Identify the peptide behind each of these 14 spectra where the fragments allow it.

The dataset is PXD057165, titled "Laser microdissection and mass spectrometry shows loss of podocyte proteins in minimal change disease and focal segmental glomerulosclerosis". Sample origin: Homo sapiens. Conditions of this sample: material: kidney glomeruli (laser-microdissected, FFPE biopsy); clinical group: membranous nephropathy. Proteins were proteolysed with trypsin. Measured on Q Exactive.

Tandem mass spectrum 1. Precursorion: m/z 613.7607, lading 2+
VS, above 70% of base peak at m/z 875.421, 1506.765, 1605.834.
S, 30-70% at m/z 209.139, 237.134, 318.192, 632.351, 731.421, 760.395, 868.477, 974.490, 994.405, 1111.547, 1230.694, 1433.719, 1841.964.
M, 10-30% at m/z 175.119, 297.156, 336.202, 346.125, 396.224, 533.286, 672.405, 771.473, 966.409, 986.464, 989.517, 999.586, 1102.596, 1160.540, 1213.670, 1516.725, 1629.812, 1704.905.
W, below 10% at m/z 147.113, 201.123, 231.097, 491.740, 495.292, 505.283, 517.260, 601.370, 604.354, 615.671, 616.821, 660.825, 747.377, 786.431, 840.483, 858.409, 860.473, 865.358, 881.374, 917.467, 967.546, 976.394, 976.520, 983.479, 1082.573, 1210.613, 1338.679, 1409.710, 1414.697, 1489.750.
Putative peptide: GGSGSGPTIEEVD + a sodium ion in place of a proton (+21.982 Da) (site open)
Reliability: 0.40
Other contenders: none found
Explained peaks:
| m/z | ion |
|---|---|
| 881.374 | y(8) |
| 865.358 | b(10) |
| 994.405 | b(11) |
| 976.394 | b(11)-H2O |
| 966.409 | a(11) |

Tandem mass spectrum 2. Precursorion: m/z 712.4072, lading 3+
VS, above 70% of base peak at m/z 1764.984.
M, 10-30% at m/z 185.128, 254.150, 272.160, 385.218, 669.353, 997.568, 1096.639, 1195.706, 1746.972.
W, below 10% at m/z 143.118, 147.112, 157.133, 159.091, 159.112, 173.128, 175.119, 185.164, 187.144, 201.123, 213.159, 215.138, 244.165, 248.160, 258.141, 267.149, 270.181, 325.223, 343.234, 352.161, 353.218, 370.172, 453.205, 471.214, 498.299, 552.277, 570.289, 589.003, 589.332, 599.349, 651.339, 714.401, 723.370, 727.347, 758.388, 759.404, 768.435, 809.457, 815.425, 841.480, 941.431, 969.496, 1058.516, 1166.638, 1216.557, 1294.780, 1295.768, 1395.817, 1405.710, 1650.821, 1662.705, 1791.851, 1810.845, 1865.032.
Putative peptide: LASVPGSQTVVVK[+27.9949]EITIHTK
Reliability: 0.90
Other contenders: none found
Explained peaks:
| m/z | ion |
|---|---|
| 147.112 | y(1) |
| 248.160 | y(2) |
| 385.218 | y(3) |
| 498.299 | y(4) |
| 599.349 | y(5) |
| 841.480 | y(7) |
| 997.568 | y(8) |
| 1096.639 | y(9) |
| 1195.706 | y(10) |
| 1294.780 | y(11) |
| 1395.817 | y(12) |
| 1764.984 | y(16) |
| 185.128 | b(2) |
| 272.160 | b(3) |
| 1746.972 | y(16)-H2O |
| 254.150 | b(3)-H2O |
| 353.218 | b(4)-H2O |
| 723.370 | b(8)-NH3 |
| 157.133 | a(2) |
| 244.165 | a(3) |
| 173.128 | int TV-CO |
| 187.144 | int IT-CO |
| 201.123 | int TV |
| 215.138 | int IT |
| 370.172 | int PGSQ |
| 570.289 | int PGSQTV |

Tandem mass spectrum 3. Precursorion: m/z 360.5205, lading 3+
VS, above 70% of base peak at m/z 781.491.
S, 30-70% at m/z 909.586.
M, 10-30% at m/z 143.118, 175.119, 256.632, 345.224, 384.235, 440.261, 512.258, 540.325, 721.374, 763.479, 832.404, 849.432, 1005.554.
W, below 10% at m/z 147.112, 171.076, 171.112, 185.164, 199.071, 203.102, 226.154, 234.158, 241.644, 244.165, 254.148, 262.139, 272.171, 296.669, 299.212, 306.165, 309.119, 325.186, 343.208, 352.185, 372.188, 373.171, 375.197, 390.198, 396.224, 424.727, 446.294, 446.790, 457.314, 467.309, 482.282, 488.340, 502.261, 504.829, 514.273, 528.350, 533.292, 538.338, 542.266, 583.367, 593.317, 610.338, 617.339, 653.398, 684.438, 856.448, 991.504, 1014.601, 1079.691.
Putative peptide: unassigned

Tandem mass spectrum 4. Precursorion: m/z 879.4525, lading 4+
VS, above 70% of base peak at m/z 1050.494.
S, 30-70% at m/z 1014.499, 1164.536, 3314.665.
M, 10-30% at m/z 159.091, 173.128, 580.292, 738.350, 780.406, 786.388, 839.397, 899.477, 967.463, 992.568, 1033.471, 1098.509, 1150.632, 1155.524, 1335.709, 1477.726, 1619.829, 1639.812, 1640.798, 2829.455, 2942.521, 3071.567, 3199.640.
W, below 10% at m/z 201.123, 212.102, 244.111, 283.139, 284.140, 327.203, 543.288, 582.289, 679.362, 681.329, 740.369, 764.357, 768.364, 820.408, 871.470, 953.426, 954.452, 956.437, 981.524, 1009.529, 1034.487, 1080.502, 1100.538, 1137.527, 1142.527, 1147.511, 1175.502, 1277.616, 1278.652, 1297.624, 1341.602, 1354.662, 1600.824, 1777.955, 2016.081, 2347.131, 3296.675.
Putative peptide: not identified

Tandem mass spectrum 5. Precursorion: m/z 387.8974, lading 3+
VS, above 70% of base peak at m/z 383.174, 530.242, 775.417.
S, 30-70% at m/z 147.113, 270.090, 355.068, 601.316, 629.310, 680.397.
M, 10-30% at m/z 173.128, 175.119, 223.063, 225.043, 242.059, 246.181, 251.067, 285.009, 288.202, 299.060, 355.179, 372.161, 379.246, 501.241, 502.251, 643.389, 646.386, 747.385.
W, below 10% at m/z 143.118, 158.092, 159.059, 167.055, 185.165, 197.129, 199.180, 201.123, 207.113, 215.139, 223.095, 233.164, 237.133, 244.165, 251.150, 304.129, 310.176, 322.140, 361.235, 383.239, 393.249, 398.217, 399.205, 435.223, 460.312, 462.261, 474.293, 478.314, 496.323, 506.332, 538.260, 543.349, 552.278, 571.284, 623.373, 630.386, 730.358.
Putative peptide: K[+14.0157]VHVIFNYK
Reliability: 0.40
Other contenders: none found
Explained peaks:
| m/z | ion |
|---|---|
| 147.113 | y(1) |
| 310.176 | y(2) |
| 571.284 | y(4) |
| 379.246 | b(3) |
| 478.314 | b(4) |
| 361.235 | b(3)-H2O |

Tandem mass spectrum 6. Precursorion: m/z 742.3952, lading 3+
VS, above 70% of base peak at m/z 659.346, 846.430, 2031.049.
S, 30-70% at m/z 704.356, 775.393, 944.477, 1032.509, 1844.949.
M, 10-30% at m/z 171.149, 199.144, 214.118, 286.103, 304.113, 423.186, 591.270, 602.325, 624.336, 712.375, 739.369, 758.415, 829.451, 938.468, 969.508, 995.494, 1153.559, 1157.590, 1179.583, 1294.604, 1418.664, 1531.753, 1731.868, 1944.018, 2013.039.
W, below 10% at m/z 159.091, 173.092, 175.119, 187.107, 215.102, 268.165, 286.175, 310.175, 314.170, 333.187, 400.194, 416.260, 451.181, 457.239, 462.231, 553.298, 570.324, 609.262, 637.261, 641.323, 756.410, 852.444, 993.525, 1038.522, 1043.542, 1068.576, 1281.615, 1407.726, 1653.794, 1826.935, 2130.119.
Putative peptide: TAVNALWGK[+27.9949]VNVDAVGGEALGR
Reliability: 0.90
Other contenders: none found
Explained peaks:
| m/z | ion |
|---|---|
| 175.119 | y(1) |
| 416.260 | y(4) |
| 602.325 | y(6) |
| 659.346 | y(7) |
| 758.415 | y(8) |
| 829.451 | y(9) |
| 944.477 | y(10) |
| 1043.542 | y(11) |
| 1157.590 | y(12) |
| 173.092 | b(2) |
| 457.239 | b(5) |
| 570.324 | b(6) |
| 756.410 | b(7) |
| 969.508 | b(9) |
| 1068.576 | b(10) |
| 553.298 | b(6)-NH3 |
| 739.369 | b(7)-NH3 |
| 214.118 | int VGG |
| 314.170 | int EAL |
| 400.194 | int WGK[+27.9949] |
| 159.091 | immonium W |

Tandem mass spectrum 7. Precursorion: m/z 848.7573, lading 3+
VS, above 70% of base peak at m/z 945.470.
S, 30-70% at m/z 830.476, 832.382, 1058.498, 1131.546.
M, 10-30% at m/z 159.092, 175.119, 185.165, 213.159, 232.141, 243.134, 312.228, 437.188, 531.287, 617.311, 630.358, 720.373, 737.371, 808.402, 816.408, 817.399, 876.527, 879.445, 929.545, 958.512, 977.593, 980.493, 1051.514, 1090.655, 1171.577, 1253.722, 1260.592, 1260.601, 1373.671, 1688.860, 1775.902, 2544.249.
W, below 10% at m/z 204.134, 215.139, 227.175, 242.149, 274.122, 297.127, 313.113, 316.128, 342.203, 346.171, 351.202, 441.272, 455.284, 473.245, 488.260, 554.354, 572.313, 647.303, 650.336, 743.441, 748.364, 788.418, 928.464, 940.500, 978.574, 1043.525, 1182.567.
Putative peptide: SMGGK[+14.0157]EDLIWELLNQAQEHFGK
Reliability: 0.60
Other contenders: SMGGKE[+14.0157]DLIWELLNQAQEHFGK 0.10; SMGGKED[+14.0157]LIWELLNQAQEHFGK 0.10
Explained peaks (best match):
| m/z | ion |
|---|---|
| 204.134 | y(2) |
| 351.202 | y(3) |
| 488.260 | y(4) |
| 617.311 | y(5) |
| 816.408 | y(7) |
| 1058.498 | y(9) |
| 1171.577 | y(10) |
| 832.382 | b(8) |
| 945.470 | b(9) |
| 473.245 | b(9)^2+ |
| 1131.546 | b(10) |
| 1260.592 | b(11) |
| 1373.671 | b(12) |
| 2544.249 | precursor |
| 342.203 | int DLI |
| 159.092 | immonium W |

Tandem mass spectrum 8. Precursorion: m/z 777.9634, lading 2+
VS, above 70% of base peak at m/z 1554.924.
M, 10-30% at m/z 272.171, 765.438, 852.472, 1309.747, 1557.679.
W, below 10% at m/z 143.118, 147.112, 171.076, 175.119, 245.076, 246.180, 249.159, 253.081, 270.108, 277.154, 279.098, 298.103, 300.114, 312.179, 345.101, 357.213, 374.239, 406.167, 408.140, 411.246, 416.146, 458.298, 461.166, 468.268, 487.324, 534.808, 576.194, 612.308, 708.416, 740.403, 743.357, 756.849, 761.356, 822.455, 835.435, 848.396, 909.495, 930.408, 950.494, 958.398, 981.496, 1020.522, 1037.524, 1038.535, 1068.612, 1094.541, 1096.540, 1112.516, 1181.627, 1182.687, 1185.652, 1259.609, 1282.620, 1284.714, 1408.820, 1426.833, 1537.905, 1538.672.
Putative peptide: K[+14.0157]KVEAQLQELQVK
Reliability: 0.25
Other contenders: KK[+14.0157]VEAQLQELQVK 0.10
Explained peaks (best match):
| m/z | ion |
|---|---|
| 147.112 | y(1) |
| 246.180 | y(2) |
| 374.239 | y(3) |
| 487.324 | y(4) |
| 1185.652 | y(10) |
| 1284.714 | y(11) |
| 1068.612 | b(9) |
| 534.808 | b(9)^2+ |
| 1309.747 | b(11) |
| 1408.820 | b(12) |
| 357.213 | y(3)-NH3 |
| 1554.924 | precursor |

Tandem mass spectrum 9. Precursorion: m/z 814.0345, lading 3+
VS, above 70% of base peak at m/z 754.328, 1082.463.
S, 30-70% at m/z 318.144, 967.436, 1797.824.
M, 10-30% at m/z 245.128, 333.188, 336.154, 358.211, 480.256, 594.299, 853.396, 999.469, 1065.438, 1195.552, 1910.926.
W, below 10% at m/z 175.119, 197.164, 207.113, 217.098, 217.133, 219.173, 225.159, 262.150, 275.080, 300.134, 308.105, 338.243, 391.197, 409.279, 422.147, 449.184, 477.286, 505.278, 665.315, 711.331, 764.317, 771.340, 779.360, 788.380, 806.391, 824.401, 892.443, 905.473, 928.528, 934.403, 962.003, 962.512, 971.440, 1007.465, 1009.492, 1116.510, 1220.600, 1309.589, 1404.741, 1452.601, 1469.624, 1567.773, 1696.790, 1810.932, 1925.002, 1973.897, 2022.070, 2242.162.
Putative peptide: FSTMPFLFC[+57.0215]NIN[+0.9840]NVC[+57.0215]NFASR
Reliability: 0.98
Other contenders: none found
Explained peaks:
| m/z | ion |
|---|---|
| 175.119 | y(1) |
| 262.150 | y(2) |
| 333.188 | y(3) |
| 480.256 | y(4) |
| 594.299 | y(5) |
| 754.328 | y(6) |
| 853.396 | y(7) |
| 967.436 | y(8) |
| 1082.463 | y(9) |
| 1195.552 | y(10) |
| 1309.589 | y(11) |
| 1469.624 | y(12) |
| 1973.897 | y(16) |
| 336.154 | b(3) |
| 824.401 | b(7) |
| 1065.438 | y(9)-NH3 |
| 1452.601 | y(12)-NH3 |
| 217.098 | b(2)-H2O |
| 318.144 | b(3)-H2O |
| 449.184 | b(4)-H2O |
| 806.391 | b(7)-H2O |
| 207.113 | a(2) |
| 217.133 | int PF-CO |
| 245.128 | int PF |
| 275.080 | int C[+57.0215]N |
| 308.105 | int FC[+57.0215] |
| 358.211 | int PFL |
| 422.147 | int FC[+57.0215]N |
| 505.278 | int PFLF |
| 665.315 | int PFLFC[+57.0215] |

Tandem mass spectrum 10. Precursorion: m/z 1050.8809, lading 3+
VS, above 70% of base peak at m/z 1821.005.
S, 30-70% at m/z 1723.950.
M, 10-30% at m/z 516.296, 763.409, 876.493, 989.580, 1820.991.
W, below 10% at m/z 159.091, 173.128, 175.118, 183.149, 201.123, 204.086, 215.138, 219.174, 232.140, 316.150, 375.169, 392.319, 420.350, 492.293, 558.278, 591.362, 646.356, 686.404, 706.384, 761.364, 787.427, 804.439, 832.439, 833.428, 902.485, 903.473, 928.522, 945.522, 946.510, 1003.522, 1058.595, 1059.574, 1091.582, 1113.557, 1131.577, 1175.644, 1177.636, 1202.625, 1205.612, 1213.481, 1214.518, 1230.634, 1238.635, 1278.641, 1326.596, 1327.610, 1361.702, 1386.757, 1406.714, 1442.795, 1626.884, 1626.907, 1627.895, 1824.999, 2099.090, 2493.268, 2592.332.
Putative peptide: SLDIEVAAYALLSHFLQFQTSEGIPIMR via the M+1 peak
Reliability: 0.85
Other contenders: none found
Explained peaks:
| m/z | ion |
|---|---|
| 175.118 | y(1) |
| 516.296 | y(4) |
| 686.404 | y(6) |
| 902.485 | y(8) |
| 1003.522 | y(9) |
| 1131.577 | y(10) |
| 1278.641 | y(11) |
| 1406.714 | y(12) |
| 2493.268 | y(22) |
| 2592.332 | y(23) |
| 201.123 | b(2) |
| 316.150 | b(3) |
| 558.278 | b(5) |
| 1113.557 | y(10)-H2O |
| 2099.090 | y(18)-H2O |
| 1202.625 | y(21)-H2O^2+ |
| 1238.635 | y(22)-NH3^2+ |
| 173.128 | a(2) |

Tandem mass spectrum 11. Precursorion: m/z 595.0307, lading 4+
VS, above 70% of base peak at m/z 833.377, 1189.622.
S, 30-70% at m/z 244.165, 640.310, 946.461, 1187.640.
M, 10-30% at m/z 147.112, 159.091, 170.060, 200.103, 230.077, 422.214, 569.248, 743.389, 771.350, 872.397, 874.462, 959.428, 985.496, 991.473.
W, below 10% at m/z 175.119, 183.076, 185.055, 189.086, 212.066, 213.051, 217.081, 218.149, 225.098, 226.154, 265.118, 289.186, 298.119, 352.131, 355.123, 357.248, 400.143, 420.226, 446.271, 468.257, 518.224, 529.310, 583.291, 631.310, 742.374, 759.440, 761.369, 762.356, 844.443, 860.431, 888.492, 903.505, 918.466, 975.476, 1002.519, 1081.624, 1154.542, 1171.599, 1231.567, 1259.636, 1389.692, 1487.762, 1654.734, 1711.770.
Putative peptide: SHTSEGAHLDITPNSGAAGN[+0.9840]SAGPK
Reliability: 0.35
Other contenders: none found
Explained peaks:
| m/z | ion |
|---|---|
| 147.112 | y(1) |
| 244.165 | y(2) |
| 631.310 | y(7) |
| 225.098 | b(2) |
| 518.224 | b(10)^2+ |
| 226.154 | y(2)-H2O |
| 1231.567 | b(12)-H2O |

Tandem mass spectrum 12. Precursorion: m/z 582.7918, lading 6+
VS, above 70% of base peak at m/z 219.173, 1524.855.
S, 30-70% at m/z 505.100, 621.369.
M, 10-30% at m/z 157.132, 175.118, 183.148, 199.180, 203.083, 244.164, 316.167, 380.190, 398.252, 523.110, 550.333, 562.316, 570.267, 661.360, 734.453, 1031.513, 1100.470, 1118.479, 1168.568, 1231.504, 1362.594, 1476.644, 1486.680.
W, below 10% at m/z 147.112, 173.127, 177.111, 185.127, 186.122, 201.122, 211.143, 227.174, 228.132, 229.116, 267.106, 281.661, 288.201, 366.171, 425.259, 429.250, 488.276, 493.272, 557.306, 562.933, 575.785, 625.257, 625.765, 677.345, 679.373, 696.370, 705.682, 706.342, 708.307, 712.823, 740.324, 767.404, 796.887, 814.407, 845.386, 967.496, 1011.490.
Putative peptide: MALIQMGSVEEAVQALIDLHNHDLGEN[+0.9840]HHLR
Reliability: 0.85
Other contenders: none found
Explained peaks:
| m/z | ion |
|---|---|
| 175.118 | y(1) |
| 288.201 | y(2) |
| 425.259 | y(3) |
| 562.316 | y(4) |
| 281.661 | y(4)^2+ |
| 677.345 | y(5) |
| 796.887 | y(13)^2+ |
| 203.083 | b(2) |
| 316.167 | b(3) |
| 429.250 | b(4) |
| 557.306 | b(5) |
| 845.386 | y(7)-H2O |

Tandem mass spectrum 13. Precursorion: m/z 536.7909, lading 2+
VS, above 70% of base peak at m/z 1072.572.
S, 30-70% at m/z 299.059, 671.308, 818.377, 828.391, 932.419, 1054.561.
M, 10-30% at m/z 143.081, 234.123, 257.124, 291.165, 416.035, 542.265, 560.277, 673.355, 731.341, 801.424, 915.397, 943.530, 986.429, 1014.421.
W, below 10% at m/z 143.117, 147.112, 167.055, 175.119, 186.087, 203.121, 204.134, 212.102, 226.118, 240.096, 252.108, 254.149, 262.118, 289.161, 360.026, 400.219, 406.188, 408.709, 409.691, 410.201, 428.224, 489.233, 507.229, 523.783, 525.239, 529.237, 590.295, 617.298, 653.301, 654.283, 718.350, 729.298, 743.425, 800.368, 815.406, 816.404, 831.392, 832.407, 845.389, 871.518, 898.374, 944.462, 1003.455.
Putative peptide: EK[+14.0157]QLAAENR
Reliability: 0.40
Other contenders: none found
Explained peaks:
| m/z | ion |
|---|---|
| 175.119 | y(1) |
| 289.161 | y(2) |
| 489.233 | y(4) |
| 560.277 | y(5) |
| 673.355 | y(6) |
| 801.424 | y(7) |
| 943.530 | y(8) |
| 400.219 | b(3) |
| 542.265 | y(5)-H2O |
| 254.149 | b(2)-H2O |
| 1072.572 | precursor |

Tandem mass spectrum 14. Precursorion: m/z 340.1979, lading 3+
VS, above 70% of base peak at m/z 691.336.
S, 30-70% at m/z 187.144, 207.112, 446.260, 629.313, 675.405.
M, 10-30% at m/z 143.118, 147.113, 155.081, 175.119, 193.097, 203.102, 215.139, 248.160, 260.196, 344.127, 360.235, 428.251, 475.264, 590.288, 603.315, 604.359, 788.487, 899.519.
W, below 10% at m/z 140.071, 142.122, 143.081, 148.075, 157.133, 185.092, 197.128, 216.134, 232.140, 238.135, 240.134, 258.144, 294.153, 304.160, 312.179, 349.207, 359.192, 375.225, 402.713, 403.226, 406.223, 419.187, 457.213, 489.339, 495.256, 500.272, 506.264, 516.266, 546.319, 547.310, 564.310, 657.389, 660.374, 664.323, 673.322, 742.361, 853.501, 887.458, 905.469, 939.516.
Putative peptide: TELADK[+14.0157]VTK
Reliability: 0.85
Other contenders: none found
Explained peaks:
| m/z | ion |
|---|---|
| 147.113 | y(1) |
| 248.160 | y(2) |
| 489.339 | y(4) |
| 604.359 | y(5) |
| 675.405 | y(6) |
| 788.487 | y(7) |
| 657.389 | y(6)-H2O |
| 899.519 | y(8)-H2O |
| 203.102 | a(2) |